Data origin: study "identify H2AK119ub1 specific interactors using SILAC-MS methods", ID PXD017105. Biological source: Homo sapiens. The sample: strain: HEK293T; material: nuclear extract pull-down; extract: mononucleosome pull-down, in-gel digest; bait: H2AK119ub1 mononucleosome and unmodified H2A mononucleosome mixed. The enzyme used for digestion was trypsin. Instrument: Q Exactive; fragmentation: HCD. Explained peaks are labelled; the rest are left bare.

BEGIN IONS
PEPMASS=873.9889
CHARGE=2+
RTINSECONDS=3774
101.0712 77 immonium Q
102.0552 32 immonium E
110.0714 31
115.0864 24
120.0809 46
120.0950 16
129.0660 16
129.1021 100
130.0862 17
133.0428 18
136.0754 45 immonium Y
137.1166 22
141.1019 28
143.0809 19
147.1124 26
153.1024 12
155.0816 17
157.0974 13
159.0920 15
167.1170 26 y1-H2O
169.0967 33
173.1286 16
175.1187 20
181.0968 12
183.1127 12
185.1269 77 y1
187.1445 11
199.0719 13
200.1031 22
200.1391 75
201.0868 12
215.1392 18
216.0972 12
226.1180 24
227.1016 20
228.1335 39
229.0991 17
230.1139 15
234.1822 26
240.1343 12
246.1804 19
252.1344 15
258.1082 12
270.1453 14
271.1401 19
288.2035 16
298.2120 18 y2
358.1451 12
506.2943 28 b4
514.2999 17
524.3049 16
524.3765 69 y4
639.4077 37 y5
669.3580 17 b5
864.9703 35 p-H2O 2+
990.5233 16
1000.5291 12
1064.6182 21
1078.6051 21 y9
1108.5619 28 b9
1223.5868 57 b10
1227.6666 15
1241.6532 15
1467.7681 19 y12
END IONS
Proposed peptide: R(+10.01)LPEYPQVDDLLLR(+10.01)
Chance of being right: 0.99
Modified residues: a heavy SILAC label on R1 and a heavy SILAC label on R14
Calculated mass: 1745.9579 Da
Intensity explained: 36%
Backbone bonds with an ion: 7 of 13
Taxon: Homo sapiens